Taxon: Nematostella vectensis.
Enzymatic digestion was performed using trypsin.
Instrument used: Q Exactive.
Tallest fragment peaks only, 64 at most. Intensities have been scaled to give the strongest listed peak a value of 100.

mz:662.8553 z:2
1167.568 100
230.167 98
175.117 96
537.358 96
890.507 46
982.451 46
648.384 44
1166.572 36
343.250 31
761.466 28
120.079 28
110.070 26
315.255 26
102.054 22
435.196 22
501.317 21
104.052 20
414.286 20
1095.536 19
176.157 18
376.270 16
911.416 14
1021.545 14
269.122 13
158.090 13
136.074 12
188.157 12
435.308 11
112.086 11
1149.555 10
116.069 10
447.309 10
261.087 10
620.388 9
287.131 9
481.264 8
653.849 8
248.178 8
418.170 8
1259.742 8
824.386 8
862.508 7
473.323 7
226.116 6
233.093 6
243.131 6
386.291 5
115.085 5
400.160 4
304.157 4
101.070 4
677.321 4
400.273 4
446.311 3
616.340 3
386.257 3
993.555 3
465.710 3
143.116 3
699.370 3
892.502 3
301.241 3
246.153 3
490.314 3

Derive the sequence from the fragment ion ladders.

Converting the precursor at m/z 662.8553 (2+) to neutral mass gives 1323.696 Da.

y ladder (C-terminus first), start = water + proton (19.018):
y1 175.117: +156.099 = R
y2 304.157: +129.040 = E
y3 435.196: +131.039 = M
y5 677.321: +242.125 = a gap that fits E + L/I (order open)
y6 824.386: +147.065 = F
y7 911.416: +87.030 = S
y8 982.451: +71.035 = A
Step from the last y ion to MH+: 342.25 = L/I with the terminal +229.16

The b-ion series, read from the N-terminus, with a start of 1.007 (one proton):
b1 343.250: +342.243 = L/I with the terminal +229.16
b2 414.286: +71.036 = A
b3 501.317: +87.031 = S
b4 648.384: +147.067 = F
b5 761.466: +113.082 = L/I
b6 890.507: +129.041 = E
b7 1021.545: +131.038 = M
Interval from the last b ion to the full peptide (MH+ less H2O): 285.15 = a gap that fits E + R, or V + W (order open)

Matched peptide: (tmt)-LASFLEMER. Calculated mass: 1323.706 Da. The mass differences alone cannot distinguish L from I.

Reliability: 99%
Peak labels:
- 102.054: immonium E
- 104.052: immonium M
- 112.086: immonium R-17
- 120.079: immonium F
- 158.090: y1-17
- 175.117: y1
- 230.167: whole tag
- 233.093: internal-EM-28
- 243.131: internal-LE
- 261.087: internal-EM
- 287.131: y2-17
- 304.157: y2
- 315.255: a1
- 343.250: b1
- 386.291: a2
- 414.286: b2
- 418.170: y3-17
- 435.196: y3
- 473.323: a3
- 501.317: b3
- 620.388: a4
- 648.384: b4
- 653.849: precursor-18^2
- 677.321: y5
- 761.466: b5
- 824.386: y6
- 862.508: a6
- 890.507: b6
- 911.416: y7
- 982.451: y8
- 993.555: a7
- 1021.545: b7